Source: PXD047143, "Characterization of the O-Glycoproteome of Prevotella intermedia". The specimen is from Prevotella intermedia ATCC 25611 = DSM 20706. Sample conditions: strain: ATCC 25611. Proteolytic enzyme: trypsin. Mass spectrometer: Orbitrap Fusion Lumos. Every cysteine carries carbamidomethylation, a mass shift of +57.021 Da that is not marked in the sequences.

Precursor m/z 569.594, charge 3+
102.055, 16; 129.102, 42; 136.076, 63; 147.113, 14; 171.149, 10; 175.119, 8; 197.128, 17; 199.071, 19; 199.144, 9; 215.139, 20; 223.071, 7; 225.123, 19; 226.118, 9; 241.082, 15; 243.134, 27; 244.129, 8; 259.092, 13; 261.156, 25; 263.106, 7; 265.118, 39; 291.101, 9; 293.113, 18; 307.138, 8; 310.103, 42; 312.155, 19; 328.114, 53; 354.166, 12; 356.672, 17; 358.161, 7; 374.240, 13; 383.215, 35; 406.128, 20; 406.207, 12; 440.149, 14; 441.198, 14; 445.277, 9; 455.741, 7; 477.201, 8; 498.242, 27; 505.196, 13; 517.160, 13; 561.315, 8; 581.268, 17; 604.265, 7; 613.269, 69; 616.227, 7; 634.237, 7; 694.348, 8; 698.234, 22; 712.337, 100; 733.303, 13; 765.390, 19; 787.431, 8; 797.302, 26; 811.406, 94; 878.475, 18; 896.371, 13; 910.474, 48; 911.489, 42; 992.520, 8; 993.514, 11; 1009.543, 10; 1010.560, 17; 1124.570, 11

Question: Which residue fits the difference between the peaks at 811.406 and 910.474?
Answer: The gap equals 99.068 and corresponds to valine (V), which has a residue mass of 99.068.

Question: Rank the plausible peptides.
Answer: {"YEM(ox)E(me)DVVVVDDHAR": "85%", "something else": "15%"}

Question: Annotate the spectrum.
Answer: 175.12 y1+ | 383.22 y3+ | 498.24 y4+ | 613.27 y5+ | 307.14 y5++ | 712.34 y6+ | 356.67 y6++ | 811.41 y7+ | 406.21 y7++ | 910.47 y8+ | 455.74 y8++ | 1009.54 y9+ | 1124.57 y10+ | 293.11 b2+ | 440.15 b3+ | 698.23 b5+ | 797.30 b6+ | 896.37 b7+ | 992.52 y9-NH3+ | 634.24 b5-CH4SO+ | 733.30 b6-CH4SO+ | 265.12 a2+ | 171.15 int. VV-CO | 199.14 int. VV | 241.08 int. E(me)D-H2O | 259.09 int. E(me)D | 263.11 int. M(ox)E(me)-CO | 291.10 int. M(ox)E(me) | 358.16 int. E(me)DV | 406.13 int. M(ox)E(me)D | 505.20 int. M(ox)E(me)DV | 102.06 imm. E | 136.08 imm. Y